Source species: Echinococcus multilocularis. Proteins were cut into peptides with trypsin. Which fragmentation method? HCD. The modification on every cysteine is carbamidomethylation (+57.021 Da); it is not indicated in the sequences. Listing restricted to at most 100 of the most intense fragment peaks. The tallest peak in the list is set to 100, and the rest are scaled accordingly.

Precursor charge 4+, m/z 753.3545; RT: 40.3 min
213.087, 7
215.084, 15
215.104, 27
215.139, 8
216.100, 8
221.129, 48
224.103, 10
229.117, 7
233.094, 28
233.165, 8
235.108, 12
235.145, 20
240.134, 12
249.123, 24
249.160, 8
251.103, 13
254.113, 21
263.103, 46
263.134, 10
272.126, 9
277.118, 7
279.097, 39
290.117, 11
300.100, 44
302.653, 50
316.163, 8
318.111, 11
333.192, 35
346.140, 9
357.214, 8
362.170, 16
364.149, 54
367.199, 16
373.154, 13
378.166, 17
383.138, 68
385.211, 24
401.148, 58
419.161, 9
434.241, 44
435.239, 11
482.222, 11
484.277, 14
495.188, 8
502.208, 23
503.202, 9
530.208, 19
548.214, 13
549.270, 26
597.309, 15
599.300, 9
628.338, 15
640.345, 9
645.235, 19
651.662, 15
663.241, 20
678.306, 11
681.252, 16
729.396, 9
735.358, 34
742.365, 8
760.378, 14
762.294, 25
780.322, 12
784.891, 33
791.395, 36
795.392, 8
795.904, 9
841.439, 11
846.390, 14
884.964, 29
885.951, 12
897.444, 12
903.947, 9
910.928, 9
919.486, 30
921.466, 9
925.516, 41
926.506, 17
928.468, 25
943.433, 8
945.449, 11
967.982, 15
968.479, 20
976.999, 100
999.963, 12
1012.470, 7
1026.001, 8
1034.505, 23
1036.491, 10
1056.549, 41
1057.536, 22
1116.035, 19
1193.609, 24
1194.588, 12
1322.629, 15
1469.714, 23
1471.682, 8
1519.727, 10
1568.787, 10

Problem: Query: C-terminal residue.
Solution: K, that is, lysine.

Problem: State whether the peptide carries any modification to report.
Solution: Modifications to report: none.

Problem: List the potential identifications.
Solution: EGMTFDVYDPSSLVFEHHKLEDTWK
Conf.: 99%

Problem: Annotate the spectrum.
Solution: 333.192 y2, 434.241 y3, 549.270 y4, 678.306 y5, 791.395 y6, 919.486 y7, 1056.549 y8, 1193.609 y9, 597.309 y9²⁺, 1322.629 y10, 1469.714 y11, 735.358 y11²⁺, 1568.787 y12, 784.891 y12²⁺, 841.439 y13²⁺, 884.964 y14²⁺, 928.468 y15²⁺, 976.999 y16²⁺, 651.662 y16³⁺, 1034.505 y17²⁺, 1116.035 y18²⁺, 318.111 b3, 419.161 b4, 681.252 b6, 780.322 b7, 316.163 y2-NH3, 967.982 y16-H2O²⁺, 968.479 y16-NH3²⁺, 1026.001 y17-NH3²⁺, 300.100 b3-H2O, 401.148 b4-H2O, 548.214 b5-H2O, 663.241 b6-H2O, 290.117 a3, 213.087 internal DP, 215.084 internal MT-H2O, 215.104 internal DV, 221.129 internal TF-CO, 233.094 internal MT, 235.108 internal FD-CO, 249.123 internal TF, 251.103 internal YD-CO, 263.103 internal FD, 277.118 internal FE, 279.097 internal YD, 346.140 internal TFD-H2O, 362.170 internal FDV, 364.149 internal TFD, 378.166 internal DVY, 484.277 internal PSSLV, 495.188 internal MTFD

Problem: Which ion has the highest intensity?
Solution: At m/z 976.999: y16²⁺, corresponding to the last 16 residues (PSSLVFEHHKLEDTWK), charge 2+.

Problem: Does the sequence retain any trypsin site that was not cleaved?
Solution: Missed cleavage count: 1; located after K19.